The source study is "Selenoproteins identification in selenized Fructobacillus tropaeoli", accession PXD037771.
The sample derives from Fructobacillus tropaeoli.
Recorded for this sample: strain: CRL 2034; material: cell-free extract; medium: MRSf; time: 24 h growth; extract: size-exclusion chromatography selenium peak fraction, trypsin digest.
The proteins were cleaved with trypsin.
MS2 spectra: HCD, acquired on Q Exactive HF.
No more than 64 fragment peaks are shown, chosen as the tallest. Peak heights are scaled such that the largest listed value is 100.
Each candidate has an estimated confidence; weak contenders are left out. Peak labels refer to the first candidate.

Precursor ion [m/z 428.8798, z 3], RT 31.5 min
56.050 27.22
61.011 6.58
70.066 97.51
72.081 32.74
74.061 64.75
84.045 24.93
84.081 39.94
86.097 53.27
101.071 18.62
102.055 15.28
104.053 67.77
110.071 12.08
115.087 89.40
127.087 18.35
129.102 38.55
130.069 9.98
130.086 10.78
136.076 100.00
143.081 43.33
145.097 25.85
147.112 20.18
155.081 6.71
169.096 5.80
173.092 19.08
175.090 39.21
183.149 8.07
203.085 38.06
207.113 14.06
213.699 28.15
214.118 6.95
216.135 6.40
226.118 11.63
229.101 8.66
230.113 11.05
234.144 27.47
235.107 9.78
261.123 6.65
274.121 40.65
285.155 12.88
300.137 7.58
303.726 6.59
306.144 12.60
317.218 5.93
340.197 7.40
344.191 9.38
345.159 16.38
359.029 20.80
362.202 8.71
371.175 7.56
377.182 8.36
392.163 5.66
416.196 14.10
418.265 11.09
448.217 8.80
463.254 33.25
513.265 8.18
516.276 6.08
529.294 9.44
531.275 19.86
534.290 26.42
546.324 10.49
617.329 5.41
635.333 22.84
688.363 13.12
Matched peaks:
| m/z | ion |
|---|---|
| 136.076 | Imm-Y |
| 115.087 | a2 |
| 104.053 | Imm-M |
| 74.061 | y1^2 |
| 143.081 | b2 |
| 274.121 | b3 |
| 84.081 | Imm-K-NH3 |
| 175.090 | int. AM-CO |
| 129.102 | y1-H2O |
| 203.085 | int. AM |
| 463.254 | y4 |
| 234.144 | y2 |
| 534.290 | y5 |
| 84.045 | Imm-Q-NH3 |
| 635.333 | y6 |
| 147.112 | y1 |
| 173.092 | y3-NH3^2 |
| 101.071 | Imm-Q |
| 345.159 | b4 |
| 416.196 | b5 |
| 207.113 | int. AY-CO |
| 688.363 | y7-H2O |
| 306.144 | int. AAY |
| 230.113 | int. TQ |
| 130.086 | y1-NH3 |
| 235.107 | int. AY |
| 344.191 | y3-H2O |
| 362.202 | y3 |
| 377.182 | int. AAYA |
| 216.135 | y2-H2O |
| 516.276 | y5-H2O |
| 617.329 | y6-H2O |
Rank 1: AAMAAYATATQSK - 99%
PTMs: none | Elemental formula: C54H89N15O19S | Precursor error: -0.3 ppm | Bond coverage: 10 of 12 | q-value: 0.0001
Probable second peptide in the scan: KSVSEPLQTGIK, charge 3, m/z 429.58; its peaks: y3 317.218, y4 418.265, b5 531.275, y5 546.324